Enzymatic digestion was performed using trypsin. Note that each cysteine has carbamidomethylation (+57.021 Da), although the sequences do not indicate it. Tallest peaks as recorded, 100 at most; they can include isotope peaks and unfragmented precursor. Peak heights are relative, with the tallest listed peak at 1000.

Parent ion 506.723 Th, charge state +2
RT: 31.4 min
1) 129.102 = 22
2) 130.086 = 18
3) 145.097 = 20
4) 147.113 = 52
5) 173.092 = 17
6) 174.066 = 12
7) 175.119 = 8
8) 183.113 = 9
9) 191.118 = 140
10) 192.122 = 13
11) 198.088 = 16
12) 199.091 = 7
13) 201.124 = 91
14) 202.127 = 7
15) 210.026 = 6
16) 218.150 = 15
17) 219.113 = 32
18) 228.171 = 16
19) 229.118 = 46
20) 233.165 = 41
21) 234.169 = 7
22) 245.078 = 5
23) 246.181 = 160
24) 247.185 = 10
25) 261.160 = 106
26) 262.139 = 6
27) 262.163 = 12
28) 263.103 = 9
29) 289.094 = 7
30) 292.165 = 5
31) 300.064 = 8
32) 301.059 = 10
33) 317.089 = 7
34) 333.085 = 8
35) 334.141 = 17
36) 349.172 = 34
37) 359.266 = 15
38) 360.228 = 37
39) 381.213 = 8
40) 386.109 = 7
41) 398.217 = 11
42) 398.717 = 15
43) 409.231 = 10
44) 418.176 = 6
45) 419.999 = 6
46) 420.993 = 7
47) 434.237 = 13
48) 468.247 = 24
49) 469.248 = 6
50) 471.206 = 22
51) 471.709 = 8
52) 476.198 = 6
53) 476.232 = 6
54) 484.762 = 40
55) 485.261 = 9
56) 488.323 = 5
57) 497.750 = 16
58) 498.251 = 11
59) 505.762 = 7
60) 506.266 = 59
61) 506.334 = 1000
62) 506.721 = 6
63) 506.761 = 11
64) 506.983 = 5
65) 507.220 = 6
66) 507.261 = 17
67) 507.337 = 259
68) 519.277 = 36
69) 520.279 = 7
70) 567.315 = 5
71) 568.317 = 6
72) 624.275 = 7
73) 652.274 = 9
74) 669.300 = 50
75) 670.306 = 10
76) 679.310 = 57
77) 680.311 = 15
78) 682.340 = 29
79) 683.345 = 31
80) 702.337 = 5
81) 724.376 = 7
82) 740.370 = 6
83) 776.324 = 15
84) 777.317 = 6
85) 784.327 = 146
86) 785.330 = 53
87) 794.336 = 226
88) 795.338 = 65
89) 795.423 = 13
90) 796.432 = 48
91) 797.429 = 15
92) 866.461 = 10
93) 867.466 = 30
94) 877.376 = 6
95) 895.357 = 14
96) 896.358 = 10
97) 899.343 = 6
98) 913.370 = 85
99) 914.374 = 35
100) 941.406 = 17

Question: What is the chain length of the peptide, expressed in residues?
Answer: 9 residues long.

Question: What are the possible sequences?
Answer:
- AFDCGISDK (confidence 99%)

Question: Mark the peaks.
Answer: 129.10 y1-H2O | 130.09 y1-NH3 | 147.11 y1 | 191.12 a2 | 192.12 a2 isotope | 219.11 b2 | 262.14 y2 | 333.09 int(DCG) | 334.14 b3 | 349.17 y3 | 418.18 int(CGIS) | 471.21 y8^2+ | 471.71 y8^2+ isotope | 506.72 precursor^2+ | 507.22 precursor^2+ isotope | 519.28 y5 | 520.28 y5 isotope | 679.31 y6 | 680.31 y6 isotope | 776.32 y7-H2O | 794.34 y7 | 795.34 y7 isotope | 941.41 y8

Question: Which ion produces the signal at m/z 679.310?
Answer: The identity of the m/z 679.310 peak is y6: the last 6 residues (CGISDK), charge 1+.

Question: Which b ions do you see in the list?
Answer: b2 and b3.